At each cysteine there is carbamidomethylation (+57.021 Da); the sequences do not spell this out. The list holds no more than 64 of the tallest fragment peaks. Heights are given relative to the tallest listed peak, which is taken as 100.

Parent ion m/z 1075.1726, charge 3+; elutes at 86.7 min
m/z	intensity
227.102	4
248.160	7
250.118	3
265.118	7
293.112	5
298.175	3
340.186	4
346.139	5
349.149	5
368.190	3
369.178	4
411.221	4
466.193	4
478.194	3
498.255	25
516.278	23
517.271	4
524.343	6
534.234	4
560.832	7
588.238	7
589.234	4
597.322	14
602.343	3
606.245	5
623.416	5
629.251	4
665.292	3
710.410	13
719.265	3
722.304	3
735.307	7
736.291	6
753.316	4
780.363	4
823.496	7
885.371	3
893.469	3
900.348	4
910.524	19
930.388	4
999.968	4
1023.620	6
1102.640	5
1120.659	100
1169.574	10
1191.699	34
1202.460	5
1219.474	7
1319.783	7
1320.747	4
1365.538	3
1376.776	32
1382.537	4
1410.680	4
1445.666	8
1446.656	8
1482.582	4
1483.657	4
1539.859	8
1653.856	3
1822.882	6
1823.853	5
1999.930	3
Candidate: EYANQFM(ox)W(kyn)EYSTNYGQAPLSLLVSYTK
Assignment confidence: 90%
Mods: oxidation on M7 and oxidation to kynurenine on W8 | Monoisotopic mass: 3222.4856 Da | Explained intensity: 71% | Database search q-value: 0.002 | Protein match: Vitamin D-binding protein (GC, P02774) | Protein positions: 154-180 | Protein's organism: Homo sapiens | Measured neutral mass: 3222.496 Da | Order not fixed by the main ion series: E1-Y2, A3-N4, W8-E9, S11-N13, G15-Q16, T26-K27
Fragment matches: 248.160 y2 | 411.221 y3 | 498.255 y4 | 597.322 y5 | 710.410 y6 | 823.496 y7 | 910.524 y8 | 1023.620 y9 | 1120.659 y10 | 560.832 y10++ | 1191.699 y11 | 1376.776 y13 | 1539.859 y14 | 293.112 b2 | 478.194 b4 | 606.245 b5 | 753.316 b6 | 900.348 b7 | 1219.474 b9 | 1382.537 b10 | 1102.640 y10-H2O | 346.139 b3-H2O | 588.238 b5-H2O | 589.234 b5-NH3 | 735.307 b6-H2O | 736.291 b6-NH3 | 1202.460 b9-NH3 | 265.118 a2 | 298.175 int(PLS) | 349.149 int(YAN) | 466.193 int(YSTN) | 524.343 int(PLSLL) | 623.416 int(PLSLLV)

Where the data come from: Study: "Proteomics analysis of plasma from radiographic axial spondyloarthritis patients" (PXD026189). The origin of the sample is Homo sapiens. Recorded for this sample: material: depleted plasma; time: baseline; treatment: none (pre-treatment); clinical group: axial spondyloarthritis, non-responder. The enzyme used for digestion was trypsin. MS used: Q Exactive HF.